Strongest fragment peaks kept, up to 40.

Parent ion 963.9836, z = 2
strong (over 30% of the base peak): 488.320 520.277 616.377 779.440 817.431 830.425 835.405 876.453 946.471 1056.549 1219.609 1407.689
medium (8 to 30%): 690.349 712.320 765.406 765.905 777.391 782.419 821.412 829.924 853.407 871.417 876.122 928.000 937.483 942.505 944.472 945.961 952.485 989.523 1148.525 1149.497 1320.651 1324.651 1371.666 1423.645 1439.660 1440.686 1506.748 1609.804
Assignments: 488.320 -> y4; 616.377 -> y5; 779.440 -> y6; 942.505 -> y7; 1056.549 -> y8; 1219.609 -> y9; 1320.651 -> y10; 1407.689 -> y11; 1506.748 -> y12; 835.405 -> y13 2+; 520.277 -> b5; 871.417 -> b8; 1148.525 -> b10; 1439.660 -> b12; 690.349 -> b7-H2O; 853.407 -> b8-H2O
Best candidate: SGLYVSTYNYYQSIIR (very high, 99%)
PTMs: none
Chemical formula: C89H131N21O27
Precursor mass error: +0.2 ppm
Share of listed intensity explained: 51%
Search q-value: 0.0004
Order not fixed by the main ion series: S1-L3, S13-R16

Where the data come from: Recorded for this sample: organism: acid mine drainage microbial community; material: biofilm; time: time point 0; setting: laboratory bioreactor, 40 °C, aerobic. The digesting enzyme was trypsin. Acquisition details: instrument LTQ Orbitrap Velos, fragmentation CID.